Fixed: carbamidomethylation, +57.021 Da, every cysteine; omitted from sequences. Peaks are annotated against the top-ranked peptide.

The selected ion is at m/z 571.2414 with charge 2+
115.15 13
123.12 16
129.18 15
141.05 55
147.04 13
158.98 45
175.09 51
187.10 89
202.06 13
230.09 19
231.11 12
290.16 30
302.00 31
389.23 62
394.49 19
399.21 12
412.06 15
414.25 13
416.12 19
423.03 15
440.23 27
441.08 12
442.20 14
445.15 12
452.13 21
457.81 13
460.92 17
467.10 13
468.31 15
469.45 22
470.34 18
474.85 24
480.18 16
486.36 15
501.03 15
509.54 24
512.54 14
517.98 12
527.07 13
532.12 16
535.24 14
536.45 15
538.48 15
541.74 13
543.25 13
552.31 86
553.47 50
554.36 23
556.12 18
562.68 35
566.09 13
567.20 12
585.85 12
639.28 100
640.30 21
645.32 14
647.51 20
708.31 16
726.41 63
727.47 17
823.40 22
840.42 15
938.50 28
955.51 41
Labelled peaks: 175.09 -> y1 +R | 290.16 -> y2 +D | 389.23 -> y3 +V | 552.31 -> y4 +Y | 639.28 -> y5 +S | 726.41 -> y6 +S | 840.42 -> y7 +N | 955.51 -> y8 +D | 187.10 -> b2 +AD | 302.00 -> b3 +D | 416.12 -> b4 +N | 535.24 -> y4-NH3 | 708.31 -> y6-H2O | 823.40 -> y7-NH3 | 399.21 -> b4-NH3 | 158.98 -> a2 | 562.68 -> precursor-H2O++ | 640.30 -> y5 M+1 | 727.47 -> y6 M+1
Likeliest peptide: ADDNSSYVDR
Conf.: 99%
Modified residues: none
Elemental formula: C45H68N14O21
Calculated monoisotopic mass: 1140.4683 Da
Mass error: -0.1 ppm
Cleavages seen: 8 of 9
Protein match: Putative pyruvate, phosphate dikinase regulatory protein (BK022_14095, A0A1S1P4X5)
Position in protein: 217-226
Organism: Methylorubrum extorquens

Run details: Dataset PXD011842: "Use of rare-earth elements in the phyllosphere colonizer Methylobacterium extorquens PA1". The biological material was derived from Methylorubrum extorquens PA1. Sample conditions: strain: PA1; material: bacterial cells. The digestion used trypsin. Fragmentation was carried out by HCD, with Orbitrap Fusion as the instrument. The fragment scans are low resolution (about ±0.5 m/z).